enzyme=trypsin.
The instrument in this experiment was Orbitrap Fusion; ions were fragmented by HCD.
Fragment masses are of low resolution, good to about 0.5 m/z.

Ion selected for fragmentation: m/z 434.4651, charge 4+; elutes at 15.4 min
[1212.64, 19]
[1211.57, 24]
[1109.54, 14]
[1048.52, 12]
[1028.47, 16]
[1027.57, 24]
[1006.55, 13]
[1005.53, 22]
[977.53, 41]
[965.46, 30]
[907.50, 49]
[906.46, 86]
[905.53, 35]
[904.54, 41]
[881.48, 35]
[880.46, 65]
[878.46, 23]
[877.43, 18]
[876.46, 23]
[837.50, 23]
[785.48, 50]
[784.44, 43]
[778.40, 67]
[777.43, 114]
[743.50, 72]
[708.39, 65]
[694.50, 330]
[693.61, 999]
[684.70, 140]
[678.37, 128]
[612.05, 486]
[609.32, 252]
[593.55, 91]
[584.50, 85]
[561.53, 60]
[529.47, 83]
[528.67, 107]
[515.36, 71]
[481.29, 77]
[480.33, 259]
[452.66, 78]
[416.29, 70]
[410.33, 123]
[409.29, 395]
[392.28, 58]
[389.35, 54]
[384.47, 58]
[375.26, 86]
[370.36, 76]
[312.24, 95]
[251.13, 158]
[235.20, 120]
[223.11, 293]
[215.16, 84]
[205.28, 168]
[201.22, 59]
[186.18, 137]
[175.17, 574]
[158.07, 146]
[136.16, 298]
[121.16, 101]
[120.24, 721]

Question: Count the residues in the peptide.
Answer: 14 residues in total.

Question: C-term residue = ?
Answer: R, that is, arginine.

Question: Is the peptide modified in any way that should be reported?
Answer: No.

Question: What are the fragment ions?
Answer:
- 175.17: y1
- 312.24: y2
- 409.29: y3
- 205.28: y3²⁺
- 480.33: y4
- 609.32: y5
- 708.39: y6
- 837.50: y7
- 965.46: y8
- 561.53: y9²⁺
- 612.05: y10²⁺
- 693.61: y11²⁺
- 251.13: b2
- 1027.57: b8
- 158.07: y1-NH3
- 392.28: y3-NH3
- 785.48: y13-H2O²⁺
- 880.46: b7-H2O
- 1109.54: b9-NH3
- 223.11: a2
- 120.24: immonium F
- 136.16: immonium Y
- 410.33: y3 13C
- 481.29: y4 13C
- 1028.47: b8 13C

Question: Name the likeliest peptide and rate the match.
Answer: FCVYTRQEVEAPHR (99%)

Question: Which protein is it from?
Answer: Protein Shroom2 (Shroom2, A2ALU4), residues 1130 to 1143.

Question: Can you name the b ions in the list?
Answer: b2 and b8.

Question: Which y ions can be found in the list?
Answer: y1, y2, y3, y4, y5, y6, y7, y8, y9, y10 and y11.

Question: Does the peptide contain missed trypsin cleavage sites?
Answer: 1, on the C-terminal side of R6.